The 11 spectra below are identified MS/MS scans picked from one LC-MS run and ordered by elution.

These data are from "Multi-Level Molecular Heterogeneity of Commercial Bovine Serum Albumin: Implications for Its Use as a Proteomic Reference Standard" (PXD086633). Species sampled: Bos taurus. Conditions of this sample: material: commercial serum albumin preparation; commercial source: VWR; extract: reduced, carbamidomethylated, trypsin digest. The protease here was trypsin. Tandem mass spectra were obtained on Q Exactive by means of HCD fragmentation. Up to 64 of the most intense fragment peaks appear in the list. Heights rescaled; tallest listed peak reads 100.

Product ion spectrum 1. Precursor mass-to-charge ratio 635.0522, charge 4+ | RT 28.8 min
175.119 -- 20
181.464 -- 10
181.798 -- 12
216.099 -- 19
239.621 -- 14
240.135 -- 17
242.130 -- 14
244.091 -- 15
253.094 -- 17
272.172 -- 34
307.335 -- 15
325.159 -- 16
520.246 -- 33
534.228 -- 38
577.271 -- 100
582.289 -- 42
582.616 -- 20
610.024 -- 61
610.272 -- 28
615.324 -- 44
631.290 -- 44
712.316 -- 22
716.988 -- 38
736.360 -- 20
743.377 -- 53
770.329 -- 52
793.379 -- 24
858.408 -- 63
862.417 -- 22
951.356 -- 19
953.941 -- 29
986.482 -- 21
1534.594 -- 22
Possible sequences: {"KGNEAMPSHDLNEQKDQSQQPR": "90%"}
PTMs: none
Monoisotopic mass: 2536.1725 Da
Mass error: +2.8 ppm
Backbone bonds with an ion: 9 of 21
Annotation:
175.12  y1
272.17  y2
615.32  y5
743.38  y6
858.41  y7
793.38  y13^2+
953.94  y16^2+
631.29  b6
534.23  b10^2+
712.32  b13^2+

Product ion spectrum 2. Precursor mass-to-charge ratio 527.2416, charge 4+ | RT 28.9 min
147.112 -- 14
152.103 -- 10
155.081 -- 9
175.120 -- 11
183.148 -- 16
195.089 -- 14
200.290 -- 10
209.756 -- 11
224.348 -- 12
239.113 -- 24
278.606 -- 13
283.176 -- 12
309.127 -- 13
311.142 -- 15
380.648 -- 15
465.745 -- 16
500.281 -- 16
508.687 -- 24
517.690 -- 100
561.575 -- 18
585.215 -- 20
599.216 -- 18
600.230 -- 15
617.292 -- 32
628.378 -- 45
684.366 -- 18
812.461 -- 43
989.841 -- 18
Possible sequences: {"THHHSC[Carbamidomethyl]C[Carbamidomethyl]NYPPSPLRDK": "90%"}
PTMs: carbamidomethylation on C6 and carbamidomethylation on C7
Monoisotopic mass: 2104.9320 Da
Mass error: +2.5 ppm
Backbone bonds with an ion: 7 of 16
Annotation:
147.11  y1
628.38  y5
812.46  y7
239.11  b2
380.65  b6^2+
517.69  b8^2+
599.22  b9^2+
508.69  b8-18^2+

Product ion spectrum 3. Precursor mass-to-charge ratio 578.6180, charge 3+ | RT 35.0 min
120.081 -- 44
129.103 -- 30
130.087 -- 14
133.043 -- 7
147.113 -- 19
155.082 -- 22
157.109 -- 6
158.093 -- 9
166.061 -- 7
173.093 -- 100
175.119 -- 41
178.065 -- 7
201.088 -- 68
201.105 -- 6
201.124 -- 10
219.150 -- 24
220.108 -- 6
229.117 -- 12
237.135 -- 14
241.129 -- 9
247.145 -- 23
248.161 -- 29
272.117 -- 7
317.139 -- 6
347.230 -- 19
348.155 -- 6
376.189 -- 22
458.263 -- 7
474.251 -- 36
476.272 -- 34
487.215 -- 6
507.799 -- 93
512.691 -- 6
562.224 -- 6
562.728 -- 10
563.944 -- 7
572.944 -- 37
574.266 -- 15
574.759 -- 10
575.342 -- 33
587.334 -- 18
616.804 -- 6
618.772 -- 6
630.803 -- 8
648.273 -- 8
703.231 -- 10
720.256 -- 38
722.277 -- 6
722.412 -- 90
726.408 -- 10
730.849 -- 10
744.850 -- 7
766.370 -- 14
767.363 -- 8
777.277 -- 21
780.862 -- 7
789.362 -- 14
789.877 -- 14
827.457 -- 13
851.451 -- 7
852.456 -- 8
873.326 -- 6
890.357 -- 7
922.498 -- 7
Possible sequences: {"RC[Carbamidomethyl]C[Carbamidomethyl]QDGLTRLPMAR": "99%"}
PTMs: carbamidomethylation on C2 and carbamidomethylation on C3
Monoisotopic mass: 1732.8283 Da
Mass error: +2.2 ppm
Backbone bonds with an ion: 8 of 13
Annotation:
175.12  y1
474.25  y4
587.33  y5
507.80  y9^2+
317.14  b2
720.26  b5
777.28  b6
890.36  b7
574.27  b9^2+
630.80  b10^2+
744.85  b12^2+
157.11  y1-18
158.09  y1-17
229.12  y4-17^2+
726.41  y6-17
827.46  y7-17
780.86  y13-17^2+
703.23  b5-17
873.33  b7-17
572.94  p-17^3+
133.04  imm(C(cam))

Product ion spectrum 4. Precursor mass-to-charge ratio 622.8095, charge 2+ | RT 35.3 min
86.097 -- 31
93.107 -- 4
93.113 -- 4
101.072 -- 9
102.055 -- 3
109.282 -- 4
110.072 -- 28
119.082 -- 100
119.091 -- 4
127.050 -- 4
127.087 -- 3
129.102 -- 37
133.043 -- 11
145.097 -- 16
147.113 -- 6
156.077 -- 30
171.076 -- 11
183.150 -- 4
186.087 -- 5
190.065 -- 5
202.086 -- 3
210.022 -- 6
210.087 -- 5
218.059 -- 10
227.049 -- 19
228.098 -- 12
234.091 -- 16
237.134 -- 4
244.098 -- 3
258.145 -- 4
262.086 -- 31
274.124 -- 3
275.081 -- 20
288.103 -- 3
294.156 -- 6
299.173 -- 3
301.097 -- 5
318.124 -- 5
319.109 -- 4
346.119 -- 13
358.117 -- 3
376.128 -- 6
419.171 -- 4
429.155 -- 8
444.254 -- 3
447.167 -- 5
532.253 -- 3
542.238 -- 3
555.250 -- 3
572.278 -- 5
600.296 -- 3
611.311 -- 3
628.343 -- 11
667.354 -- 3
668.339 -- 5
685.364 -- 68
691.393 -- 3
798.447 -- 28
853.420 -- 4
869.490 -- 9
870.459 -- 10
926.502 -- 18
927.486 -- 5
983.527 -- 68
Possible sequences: {"TC[Carbamidomethyl]GGAIGPRENL": "99%"}
PTMs: carbamidomethylation on C2
Monoisotopic mass: 1243.5979 Da
Mass error: +5.2 ppm
Backbone bonds with an ion: 7 of 11
Annotation:
628.34  y5
685.36  y6
798.45  y7
869.49  y8
926.50  y9
983.53  y10
572.28  y11^2+
262.09  b2
319.11  b3
376.13  b4
447.17  b5
611.31  y5-17
667.35  y6-18
668.34  y6-17
301.10  b3-18
358.12  b4-18
429.16  b5-18
542.24  b6-18
234.09  a2
419.17  a5
186.09  internal-GGA
190.07  internal-C[Carbamidomethyl]G-28
218.06  internal-C[Carbamidomethyl]G
275.08  internal-C[Carbamidomethyl]GG
299.17  internal-GGAI
346.12  internal-C[Carbamidomethyl]GGA
86.10  imm(L/I)
102.06  imm(E)
133.04  imm(C(cam))

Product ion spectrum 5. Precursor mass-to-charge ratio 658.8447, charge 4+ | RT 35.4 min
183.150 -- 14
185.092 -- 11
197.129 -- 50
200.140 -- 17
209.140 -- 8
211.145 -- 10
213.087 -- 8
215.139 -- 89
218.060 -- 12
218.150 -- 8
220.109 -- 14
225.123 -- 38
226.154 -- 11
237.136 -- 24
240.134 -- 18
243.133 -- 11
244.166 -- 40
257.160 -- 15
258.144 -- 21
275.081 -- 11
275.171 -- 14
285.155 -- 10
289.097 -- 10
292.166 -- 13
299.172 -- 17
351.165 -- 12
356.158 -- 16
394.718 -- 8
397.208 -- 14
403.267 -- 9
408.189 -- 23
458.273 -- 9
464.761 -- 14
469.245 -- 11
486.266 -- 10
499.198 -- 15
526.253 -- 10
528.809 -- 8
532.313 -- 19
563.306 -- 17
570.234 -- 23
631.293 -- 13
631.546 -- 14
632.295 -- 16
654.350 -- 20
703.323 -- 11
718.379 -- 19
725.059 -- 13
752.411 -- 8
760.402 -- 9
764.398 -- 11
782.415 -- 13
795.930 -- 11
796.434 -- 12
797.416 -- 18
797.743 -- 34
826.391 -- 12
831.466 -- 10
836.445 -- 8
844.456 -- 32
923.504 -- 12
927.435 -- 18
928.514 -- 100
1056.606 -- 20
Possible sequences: {"ELGC[Carbamidomethyl]GAAKGTPSGNLYKPLADEKQK": "99%"}
PTMs: carbamidomethylation on C4
Monoisotopic mass: 2631.3327 Da
Mass error: +6.5 ppm
Backbone bonds with an ion: 13 of 24
Annotation:
275.17  y2
403.27  y3
532.31  y4
718.38  y6
831.47  y7
928.51  y8
464.76  y8^2+
1056.61  y9
528.81  y9^2+
752.41  y13^2+
795.93  y14^2+
844.46  y15^2+
563.31  y15^3+
923.50  y17^2+
725.06  y21^3+
797.42  y23^3+
243.13  b2
257.16  y2-18
258.14  y2-17
225.12  b2-18
499.20  b5-18
570.23  b6-18
826.39  b9-18
927.44  b10-18
215.14  a2
654.35  p-18^4+
183.15  internal-PL-28
185.09  internal-PS
200.14  internal-AK
211.15  internal-PL
218.06  internal-GC[Carbamidomethyl]
226.15  internal-KP
275.08  internal-GC[Carbamidomethyl]G
285.16  internal-GNL
289.10  internal-C[Carbamidomethyl]GA
292.17  internal-YK
356.16  internal-PSGN
397.21  internal-PLAD
469.25  internal-PSGNL
526.25  internal-PLADE
796.43  y14^2+ isotope
797.74  y23^3+ isotope

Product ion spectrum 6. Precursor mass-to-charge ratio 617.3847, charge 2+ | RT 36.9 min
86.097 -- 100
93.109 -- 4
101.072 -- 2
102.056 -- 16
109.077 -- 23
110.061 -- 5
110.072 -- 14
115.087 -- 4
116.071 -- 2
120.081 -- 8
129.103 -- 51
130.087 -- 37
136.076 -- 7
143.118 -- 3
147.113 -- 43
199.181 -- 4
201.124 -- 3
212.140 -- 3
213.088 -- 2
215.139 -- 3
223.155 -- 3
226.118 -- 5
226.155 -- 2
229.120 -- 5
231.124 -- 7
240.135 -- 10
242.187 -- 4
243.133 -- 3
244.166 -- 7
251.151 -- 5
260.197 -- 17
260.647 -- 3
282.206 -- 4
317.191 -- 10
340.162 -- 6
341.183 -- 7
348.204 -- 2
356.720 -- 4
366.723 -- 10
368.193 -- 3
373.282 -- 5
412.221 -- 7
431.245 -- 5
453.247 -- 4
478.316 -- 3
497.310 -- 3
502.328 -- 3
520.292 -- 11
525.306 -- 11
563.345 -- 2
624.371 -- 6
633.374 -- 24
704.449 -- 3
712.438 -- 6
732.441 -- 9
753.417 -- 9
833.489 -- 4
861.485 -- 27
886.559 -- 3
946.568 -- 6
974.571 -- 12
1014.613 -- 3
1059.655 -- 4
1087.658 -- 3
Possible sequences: {"TNKFIKELIK": "90%"}
PTMs: none
Monoisotopic mass: 1232.7493 Da
Mass error: +4.5 ppm
Backbone bonds with an ion: 4 of 9
Annotation:
147.11  y1
260.20  y2
373.28  y3
502.33  y4
732.44  b6
366.72  b6^2+
861.49  b7
431.25  b7^2+
974.57  b8
1087.66  b9
129.10  y1-18
130.09  y1-17
242.19  y2-18
704.45  a6
833.49  a7
946.57  a8
1059.66  a9
215.14  internal-EL-28
243.13  internal-EL
86.10  imm(L/I)
102.06  imm(E)
120.08  imm(F)

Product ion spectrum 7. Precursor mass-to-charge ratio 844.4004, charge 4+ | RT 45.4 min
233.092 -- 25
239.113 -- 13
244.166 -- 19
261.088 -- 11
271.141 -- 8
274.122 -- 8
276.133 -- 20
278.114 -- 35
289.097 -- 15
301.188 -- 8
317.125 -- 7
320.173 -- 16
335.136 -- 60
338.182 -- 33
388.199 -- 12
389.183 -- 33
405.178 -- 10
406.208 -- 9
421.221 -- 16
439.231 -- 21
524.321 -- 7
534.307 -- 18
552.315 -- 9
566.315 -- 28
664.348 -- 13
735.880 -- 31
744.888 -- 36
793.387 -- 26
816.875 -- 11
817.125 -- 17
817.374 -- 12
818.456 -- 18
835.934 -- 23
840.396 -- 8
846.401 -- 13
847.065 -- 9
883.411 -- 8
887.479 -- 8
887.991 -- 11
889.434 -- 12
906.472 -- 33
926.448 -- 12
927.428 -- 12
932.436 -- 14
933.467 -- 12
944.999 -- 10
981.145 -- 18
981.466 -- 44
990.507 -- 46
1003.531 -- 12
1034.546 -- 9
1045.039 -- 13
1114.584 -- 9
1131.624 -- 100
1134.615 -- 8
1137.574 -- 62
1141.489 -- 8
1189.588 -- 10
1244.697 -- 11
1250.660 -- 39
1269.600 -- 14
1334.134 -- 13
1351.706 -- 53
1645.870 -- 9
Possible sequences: {"YNGVFQEC[Carbamidomethyl]C[Carbamidomethyl]QAEDKGAC[Carbamidomethyl]LLPKIETMREK": "99%"}
PTMs: carbamidomethylation on C8, carbamidomethylation on C9 and carbamidomethylation on C17
Monoisotopic mass: 3373.5563 Da
Mass error: +4.8 ppm
Backbone bonds with an ion: 15 of 27
Annotation:
664.35  y5
793.39  y6
906.47  y7
1034.55  y8
1131.62  y9
566.32  y9^2+
1244.70  y10
1645.87  y14
887.48  y15^2+
945.00  y16^2+
1045.04  y18^2+
846.40  y21^3+
889.43  y22^3+
981.15  y24^3+
278.11  b2
335.14  b3
388.20  y6-18^2+
1114.58  y9-17
261.09  b2-17
317.13  b3-18
271.14  internal-NGV
289.10  internal-GAC[Carbamidomethyl]
405.18  internal-FQE

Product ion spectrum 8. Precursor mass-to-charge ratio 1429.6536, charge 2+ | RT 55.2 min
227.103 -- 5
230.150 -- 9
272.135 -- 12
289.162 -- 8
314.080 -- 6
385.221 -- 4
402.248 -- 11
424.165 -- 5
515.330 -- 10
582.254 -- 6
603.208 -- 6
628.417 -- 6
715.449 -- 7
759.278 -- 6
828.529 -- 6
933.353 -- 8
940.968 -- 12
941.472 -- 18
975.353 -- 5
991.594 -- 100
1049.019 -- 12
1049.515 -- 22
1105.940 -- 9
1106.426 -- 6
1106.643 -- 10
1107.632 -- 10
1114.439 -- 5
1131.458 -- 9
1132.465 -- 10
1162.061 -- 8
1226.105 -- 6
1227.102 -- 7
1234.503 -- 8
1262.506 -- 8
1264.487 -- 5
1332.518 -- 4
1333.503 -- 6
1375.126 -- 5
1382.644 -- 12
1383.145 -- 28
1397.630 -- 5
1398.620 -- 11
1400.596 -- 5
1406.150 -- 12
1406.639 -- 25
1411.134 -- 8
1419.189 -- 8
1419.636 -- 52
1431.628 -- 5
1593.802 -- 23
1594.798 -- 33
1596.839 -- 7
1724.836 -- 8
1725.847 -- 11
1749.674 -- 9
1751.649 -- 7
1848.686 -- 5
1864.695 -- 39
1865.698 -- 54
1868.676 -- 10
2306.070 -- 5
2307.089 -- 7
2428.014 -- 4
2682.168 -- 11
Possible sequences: {"C[Carbamidomethyl]C[Carbamidomethyl]TKPESERM[Oxidation]PC[Carbamidomethyl]AEDYLSLILNR": "90%"}
PTMs: carbamidomethylation on C1, carbamidomethylation on C2, oxidation on M10 and carbamidomethylation on C12
Monoisotopic mass: 2857.2867 Da
Mass error: +2.1 ppm
Backbone bonds with an ion: 7 of 22
Annotation:
289.16  y2
402.25  y3
515.33  y4
628.42  y5
715.45  y6
828.53  y7
991.59  y8
272.14  y2-17
385.22  y3-17
759.28  b6-17
975.35  b8-17
1131.46  b9-17
1132.47  b9-17 isotope

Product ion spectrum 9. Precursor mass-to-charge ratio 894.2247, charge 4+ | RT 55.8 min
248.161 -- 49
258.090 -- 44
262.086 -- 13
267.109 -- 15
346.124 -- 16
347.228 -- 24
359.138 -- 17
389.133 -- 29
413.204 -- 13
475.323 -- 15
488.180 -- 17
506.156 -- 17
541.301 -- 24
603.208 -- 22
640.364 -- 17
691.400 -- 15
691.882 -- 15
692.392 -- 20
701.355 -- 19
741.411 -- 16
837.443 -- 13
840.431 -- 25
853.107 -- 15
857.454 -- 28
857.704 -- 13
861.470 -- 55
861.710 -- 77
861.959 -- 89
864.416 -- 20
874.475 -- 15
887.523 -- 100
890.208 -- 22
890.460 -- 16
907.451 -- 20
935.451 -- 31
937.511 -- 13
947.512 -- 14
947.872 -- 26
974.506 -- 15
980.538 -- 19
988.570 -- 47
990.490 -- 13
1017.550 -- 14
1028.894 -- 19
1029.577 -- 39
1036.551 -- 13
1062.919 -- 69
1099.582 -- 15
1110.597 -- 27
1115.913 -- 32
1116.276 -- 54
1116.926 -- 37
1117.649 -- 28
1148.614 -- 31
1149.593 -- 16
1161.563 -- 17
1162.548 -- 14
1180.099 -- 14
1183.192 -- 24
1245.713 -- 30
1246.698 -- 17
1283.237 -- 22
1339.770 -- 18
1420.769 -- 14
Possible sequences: {"MPC[Carbamidomethyl]TEDYLSLILNRLC[Carbamidomethyl]VLHEKTPVSEKVTK": "90%"}
PTMs: carbamidomethylation on C3 and carbamidomethylation on C16
Monoisotopic mass: 3572.8405 Da
Mass error: +8.2 ppm
Backbone bonds with an ion: 12 of 29
Annotation:
248.16  y2
347.23  y3
475.32  y4
691.40  y6
887.52  y8
988.57  y9
1245.71  y11
691.88  y12^2+
1028.89  y26^3+
1115.91  y28^3+
389.13  b3
990.49  b16^2+
346.12  internal-TED
359.14  internal-PC[Carbamidomethyl]T
413.20  internal-PVSE
488.18  internal-PC[Carbamidomethyl]TE
506.16  internal-C[Carbamidomethyl]TED
541.30  internal-PVSEK
603.21  internal-PC[Carbamidomethyl]TED
640.36  internal-PVSEKV

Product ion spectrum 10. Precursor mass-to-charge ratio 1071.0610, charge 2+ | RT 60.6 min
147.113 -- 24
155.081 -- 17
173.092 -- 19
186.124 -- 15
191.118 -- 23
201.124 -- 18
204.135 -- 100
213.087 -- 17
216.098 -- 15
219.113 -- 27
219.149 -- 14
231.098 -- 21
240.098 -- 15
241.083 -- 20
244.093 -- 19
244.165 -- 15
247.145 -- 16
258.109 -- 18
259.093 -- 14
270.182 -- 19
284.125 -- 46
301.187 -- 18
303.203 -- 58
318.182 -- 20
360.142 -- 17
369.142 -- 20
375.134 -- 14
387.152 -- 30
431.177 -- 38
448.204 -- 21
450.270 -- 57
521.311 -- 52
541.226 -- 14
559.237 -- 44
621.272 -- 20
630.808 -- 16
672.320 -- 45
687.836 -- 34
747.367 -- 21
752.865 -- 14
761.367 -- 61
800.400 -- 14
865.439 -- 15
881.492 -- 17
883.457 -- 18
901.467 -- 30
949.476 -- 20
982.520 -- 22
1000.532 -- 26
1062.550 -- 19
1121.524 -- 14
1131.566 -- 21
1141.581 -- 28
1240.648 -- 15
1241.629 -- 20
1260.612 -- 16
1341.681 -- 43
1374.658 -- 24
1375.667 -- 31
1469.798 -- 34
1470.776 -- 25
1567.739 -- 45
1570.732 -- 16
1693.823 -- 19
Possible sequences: {"ATEEQLKTVMENFVAFVGK": "99%"}
PTMs: none
Monoisotopic mass: 2140.0874 Da
Mass error: +9.3 ppm
Backbone bonds with an ion: 16 of 18
Annotation:
147.11  y1
204.14  y2
303.20  y3
450.27  y4
521.31  y5
881.49  y8
1141.58  y10
1240.65  y11
1341.68  y12
1469.80  y13
173.09  b2
431.18  b4
559.24  b5
672.32  b6
800.40  b7
901.47  b8
1000.53  b9
1131.57  b10
1260.61  b11
630.81  b11^2+
1374.66  b12
687.84  b12^2+
761.37  b13^2+
186.12  y2-18
155.08  b2-18
284.13  b3-18
541.23  b5-18
883.46  b8-18
982.52  b9-18
752.87  b13-17^2+
1062.55  p-17^2+
191.12  internal-AF-28
201.12  internal-TV
213.09  internal-TE-18
216.10  internal-EN-28
219.11  internal-AF
219.15  internal-FV-28
231.10  internal-TE
240.10  internal-EQ-18
241.08  internal-EE-18
244.09  internal-EN
247.15  internal-FV
258.11  internal-EQ
259.09  internal-EE
318.18  internal-FVA
360.14  internal-TEE
369.14  internal-EEQ-18
375.13  internal-MEN
387.15  internal-EEQ
1375.67  b12 isotope

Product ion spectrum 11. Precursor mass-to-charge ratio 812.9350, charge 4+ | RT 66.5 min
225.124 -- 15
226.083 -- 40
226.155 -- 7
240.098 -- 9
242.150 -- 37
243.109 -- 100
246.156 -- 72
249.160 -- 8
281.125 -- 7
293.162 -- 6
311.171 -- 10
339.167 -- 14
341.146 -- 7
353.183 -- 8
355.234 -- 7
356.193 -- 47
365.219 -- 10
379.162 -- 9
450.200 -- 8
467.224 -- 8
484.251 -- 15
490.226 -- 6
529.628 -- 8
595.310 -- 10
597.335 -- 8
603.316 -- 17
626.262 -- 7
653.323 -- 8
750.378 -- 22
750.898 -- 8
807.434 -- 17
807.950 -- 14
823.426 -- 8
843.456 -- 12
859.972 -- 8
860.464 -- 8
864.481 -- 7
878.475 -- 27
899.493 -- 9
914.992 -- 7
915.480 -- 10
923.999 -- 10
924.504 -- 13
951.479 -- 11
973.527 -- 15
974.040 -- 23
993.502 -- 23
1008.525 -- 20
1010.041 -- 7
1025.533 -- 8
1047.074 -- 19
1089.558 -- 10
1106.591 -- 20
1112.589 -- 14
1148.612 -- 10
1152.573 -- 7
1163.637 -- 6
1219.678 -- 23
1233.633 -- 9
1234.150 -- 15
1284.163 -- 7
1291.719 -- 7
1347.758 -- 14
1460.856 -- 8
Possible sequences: {"NQLQLSVGNAMFVQEELKLLDKFIEDAR": "99%"}
PTMs: none
Monoisotopic mass: 3247.6911 Da
Mass error: +6.1 ppm
Backbone bonds with an ion: 20 of 27
Annotation:
246.16  y2
490.23  y4
603.32  y5
750.38  y6
878.48  y7
993.50  y8
1106.59  y9
1219.68  y10
1347.76  y11
1460.86  y12
859.97  y14^2+
924.00  y15^2+
973.53  y16^2+
1047.07  y17^2+
1112.59  y18^2+
1233.63  y21^2+
243.11  b2
356.19  b3
484.25  b4
597.34  b5
1025.53  b10
860.46  y7-18
1089.56  y9-17
914.99  y15-18^2+
915.48  y15-17^2+
226.08  b2-17
339.17  b3-17
467.22  b4-17
823.43  b8-17
1008.53  b10-17
242.15  internal-QL
355.23  internal-LQL
924.50  y15^2+ isotope